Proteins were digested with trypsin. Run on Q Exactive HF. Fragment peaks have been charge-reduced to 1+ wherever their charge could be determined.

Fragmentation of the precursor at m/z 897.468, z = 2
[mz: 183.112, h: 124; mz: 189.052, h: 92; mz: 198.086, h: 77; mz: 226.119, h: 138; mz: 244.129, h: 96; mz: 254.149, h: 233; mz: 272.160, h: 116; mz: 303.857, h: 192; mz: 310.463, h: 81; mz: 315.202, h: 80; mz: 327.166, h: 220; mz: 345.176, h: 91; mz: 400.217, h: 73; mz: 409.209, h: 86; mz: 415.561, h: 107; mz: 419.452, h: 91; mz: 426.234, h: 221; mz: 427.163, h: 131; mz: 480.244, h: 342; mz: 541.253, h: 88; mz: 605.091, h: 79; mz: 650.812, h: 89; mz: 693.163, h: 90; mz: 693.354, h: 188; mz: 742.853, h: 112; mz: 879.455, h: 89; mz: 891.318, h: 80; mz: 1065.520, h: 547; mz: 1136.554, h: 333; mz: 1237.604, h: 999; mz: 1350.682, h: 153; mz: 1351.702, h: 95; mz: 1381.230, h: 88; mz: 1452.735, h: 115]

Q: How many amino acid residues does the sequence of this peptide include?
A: 18 residues in total.

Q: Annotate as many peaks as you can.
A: y3 +FDK at 409.209; y4 +A at 480.244; y6 +NV at 693.354; y8 +SV at 879.455; y10 +GE at 1065.520; y11 +A at 1136.554; y12 +T at 1237.604; y13 +I at 1350.682; b3 +VTA at 272.160; y2-H2O at 244.129; b2-H2O at 183.112; b3-H2O at 254.149; b5-H2O at 426.234; internal TAAT at 345.176; internal SVNV at 400.217

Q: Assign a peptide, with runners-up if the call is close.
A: VTAATITAGESVNVAFDK
Assignment confidence: very high, 99%

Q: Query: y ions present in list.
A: y3, y4, y6, y8, y10, y11, y12 and y13.

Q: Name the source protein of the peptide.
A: Putative Copper binding protein, plastocyanin/azurin family (NVIE_014370, A0A060HJH3), residues 167 to 184.

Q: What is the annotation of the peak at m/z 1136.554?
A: m/z: 1136.554 | Ion: y11 | Description: the last 11 residues (AGESVNVAFDK), charge 1+

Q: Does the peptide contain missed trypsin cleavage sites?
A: None were missed.